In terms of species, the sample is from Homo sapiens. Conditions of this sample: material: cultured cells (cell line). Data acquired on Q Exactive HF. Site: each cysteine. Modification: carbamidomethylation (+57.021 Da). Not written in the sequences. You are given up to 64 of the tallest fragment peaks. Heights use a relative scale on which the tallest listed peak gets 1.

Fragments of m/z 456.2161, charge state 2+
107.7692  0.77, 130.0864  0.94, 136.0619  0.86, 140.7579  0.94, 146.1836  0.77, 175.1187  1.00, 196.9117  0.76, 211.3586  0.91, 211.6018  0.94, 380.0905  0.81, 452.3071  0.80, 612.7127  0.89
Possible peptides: no peptide assigned
Observed mass: 910.418 Da